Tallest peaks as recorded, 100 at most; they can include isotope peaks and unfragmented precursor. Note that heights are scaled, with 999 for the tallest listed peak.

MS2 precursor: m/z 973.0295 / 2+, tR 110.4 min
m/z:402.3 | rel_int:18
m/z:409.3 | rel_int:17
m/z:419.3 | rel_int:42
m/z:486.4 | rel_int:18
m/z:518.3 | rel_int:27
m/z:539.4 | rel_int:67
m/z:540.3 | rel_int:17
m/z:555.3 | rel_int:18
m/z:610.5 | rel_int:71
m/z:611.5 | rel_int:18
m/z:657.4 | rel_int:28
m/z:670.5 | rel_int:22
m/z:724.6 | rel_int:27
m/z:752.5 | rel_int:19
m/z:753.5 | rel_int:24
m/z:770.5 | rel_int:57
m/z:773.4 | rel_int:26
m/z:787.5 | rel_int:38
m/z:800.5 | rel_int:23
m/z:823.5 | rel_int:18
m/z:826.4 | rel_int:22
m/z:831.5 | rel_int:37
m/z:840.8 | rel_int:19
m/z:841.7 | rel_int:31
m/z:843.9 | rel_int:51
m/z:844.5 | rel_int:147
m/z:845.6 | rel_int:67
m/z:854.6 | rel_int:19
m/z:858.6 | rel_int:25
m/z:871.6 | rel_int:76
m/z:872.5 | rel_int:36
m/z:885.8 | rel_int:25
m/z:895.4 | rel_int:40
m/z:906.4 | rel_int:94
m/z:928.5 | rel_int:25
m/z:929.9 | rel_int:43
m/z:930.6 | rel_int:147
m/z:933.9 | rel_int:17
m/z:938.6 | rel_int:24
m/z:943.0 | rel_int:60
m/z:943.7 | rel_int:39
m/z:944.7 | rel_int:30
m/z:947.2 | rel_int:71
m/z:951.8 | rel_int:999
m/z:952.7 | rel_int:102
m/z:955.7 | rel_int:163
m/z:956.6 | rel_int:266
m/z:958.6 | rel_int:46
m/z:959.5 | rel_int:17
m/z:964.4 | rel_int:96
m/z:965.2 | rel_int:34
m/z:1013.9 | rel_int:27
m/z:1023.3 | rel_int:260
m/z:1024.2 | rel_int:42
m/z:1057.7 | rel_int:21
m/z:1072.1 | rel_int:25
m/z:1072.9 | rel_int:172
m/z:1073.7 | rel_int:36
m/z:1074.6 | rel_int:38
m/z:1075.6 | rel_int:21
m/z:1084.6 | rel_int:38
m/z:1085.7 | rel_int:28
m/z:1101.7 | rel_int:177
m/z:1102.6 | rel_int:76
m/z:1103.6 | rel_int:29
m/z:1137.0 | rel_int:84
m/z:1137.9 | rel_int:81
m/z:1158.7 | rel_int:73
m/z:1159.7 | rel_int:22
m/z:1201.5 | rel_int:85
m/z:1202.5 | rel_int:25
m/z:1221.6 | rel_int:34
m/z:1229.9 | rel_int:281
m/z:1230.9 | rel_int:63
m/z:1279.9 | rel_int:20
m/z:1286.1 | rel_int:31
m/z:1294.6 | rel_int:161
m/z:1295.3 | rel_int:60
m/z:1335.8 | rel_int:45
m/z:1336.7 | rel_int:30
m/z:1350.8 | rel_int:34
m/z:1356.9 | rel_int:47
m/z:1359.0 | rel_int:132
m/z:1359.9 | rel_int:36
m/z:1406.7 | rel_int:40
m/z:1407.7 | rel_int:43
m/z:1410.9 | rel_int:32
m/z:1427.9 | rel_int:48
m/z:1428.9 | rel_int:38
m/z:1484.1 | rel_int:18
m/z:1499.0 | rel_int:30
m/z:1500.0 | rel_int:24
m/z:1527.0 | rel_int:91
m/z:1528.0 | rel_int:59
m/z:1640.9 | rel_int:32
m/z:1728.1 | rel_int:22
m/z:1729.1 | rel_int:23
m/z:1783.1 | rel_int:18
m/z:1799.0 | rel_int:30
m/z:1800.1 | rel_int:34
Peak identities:
m/z 402.3: y4-17
m/z 419.3: y4
m/z 518.3: y5
m/z 539.4: b4
m/z 540.3: b4 iso1
m/z 610.5: b5
m/z 611.5: b5 iso1
m/z 724.6: b7
m/z 770.5: y8-17
m/z 787.5: y8
m/z 844.5: y9
m/z 845.6: y9 iso1
m/z 854.6: b8-17
m/z 871.6: b8
m/z 872.5: b8 iso1
m/z 956.6: y10-17
m/z 964.4: p-18^2
m/z 1074.6: y11
m/z 1075.6: y11 iso1
m/z 1084.6: b10-17
m/z 1085.7: b10-17 iso1
m/z 1101.7: b10
m/z 1102.6: b10 iso1
m/z 1158.7: b11
m/z 1159.7: b11 iso1
m/z 1335.8: y14
m/z 1336.7: y14 iso1
m/z 1356.9: b13
m/z 1406.7: y15
m/z 1407.7: y15 iso1
m/z 1410.9: b14-17
m/z 1427.9: b14
m/z 1428.9: b14 iso1
m/z 1527.0: b15
m/z 1528.0: b15 iso1
m/z 1640.9: b16
m/z 1728.1: b17
m/z 1729.1: b17 iso1
m/z 1799.0: b18
m/z 1800.1: b18 iso1
Interpretation: [Carbamyl]-LRLIAGGFTEGPTAVNSAK
Match confidence: medium

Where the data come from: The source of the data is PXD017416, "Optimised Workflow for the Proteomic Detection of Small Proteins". Species sampled: Bacillus subtilis subsp. subtilis str. 168. Recorded for this sample: strain: 168 trp+; material: cells; extract: Lys-C digest; method: LTQ Orbitrap Elite, CID. Spectra were acquired by CID fragmentation. Fragment masses are of low resolution, good to about 0.5 m/z.